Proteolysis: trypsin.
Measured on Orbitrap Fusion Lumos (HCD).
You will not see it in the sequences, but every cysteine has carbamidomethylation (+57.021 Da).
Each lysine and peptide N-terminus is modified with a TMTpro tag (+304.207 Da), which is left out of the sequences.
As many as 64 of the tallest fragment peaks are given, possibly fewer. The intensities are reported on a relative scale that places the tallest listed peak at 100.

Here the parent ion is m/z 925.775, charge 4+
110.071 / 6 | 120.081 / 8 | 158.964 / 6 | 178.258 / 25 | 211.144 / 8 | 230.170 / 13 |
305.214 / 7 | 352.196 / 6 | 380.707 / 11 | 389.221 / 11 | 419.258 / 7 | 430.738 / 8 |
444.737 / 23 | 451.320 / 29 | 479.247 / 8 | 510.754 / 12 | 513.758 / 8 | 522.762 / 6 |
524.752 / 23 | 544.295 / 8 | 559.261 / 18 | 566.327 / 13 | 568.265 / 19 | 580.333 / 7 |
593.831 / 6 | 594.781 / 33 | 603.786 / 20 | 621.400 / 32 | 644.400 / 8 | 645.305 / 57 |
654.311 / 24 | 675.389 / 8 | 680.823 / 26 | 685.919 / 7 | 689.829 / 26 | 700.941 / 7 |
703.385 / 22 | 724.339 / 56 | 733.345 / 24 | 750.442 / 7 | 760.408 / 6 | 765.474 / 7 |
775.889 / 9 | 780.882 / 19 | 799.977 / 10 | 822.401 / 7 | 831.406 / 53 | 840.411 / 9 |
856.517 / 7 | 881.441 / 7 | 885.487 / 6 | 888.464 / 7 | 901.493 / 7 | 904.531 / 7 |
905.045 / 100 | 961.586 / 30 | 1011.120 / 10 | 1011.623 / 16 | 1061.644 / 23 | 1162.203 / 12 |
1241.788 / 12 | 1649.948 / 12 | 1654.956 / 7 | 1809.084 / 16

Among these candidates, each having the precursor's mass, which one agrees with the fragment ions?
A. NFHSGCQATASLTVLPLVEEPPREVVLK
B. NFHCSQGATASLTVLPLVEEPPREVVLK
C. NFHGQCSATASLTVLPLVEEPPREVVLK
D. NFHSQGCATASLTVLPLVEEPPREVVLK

Best fit: C
b and y ions matched in the spectrum: 22 for A, 22 for B, 27 for C and 22 for D.

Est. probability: 0.90
Interpreted peaks: y1 +K 451.32, y8 1241.79, y8++ 621.40, y9++ +E 685.92, y10++ +E 750.44, y11++ +V 799.98, y12++ +L 856.52, y13 +P 1809.08, y13++ 905.05, y14++ +L 961.59, y15++ +V 1011.12, y16++ +T 1061.64, b1 +N 419.26, b2 +F 566.33, b3 +H 703.39, b3++ 352.20, b4 +G 760.41, b4++ 380.71, b5 +Q 888.46, b5++ 444.74, b6++ +C 524.75, b7++ +S 568.27, b8++ +A 603.79, b9++ +T 654.31, b10++ +A 689.83, b11++ +S 733.35, b13++ +LT 840.41, b7-H2O++ 559.26, b8-H2O++ 594.78, b9-H2O++ 645.31, b10-H2O++ 680.82, b11-H2O++ 724.34, b12-H2O++ 780.88, b13-H2O++ 831.41, a3 675.39, internal-LP 211.14, immonium H 110.07, immonium F 120.08, tag ion 305.21, y15++ 13C 1011.62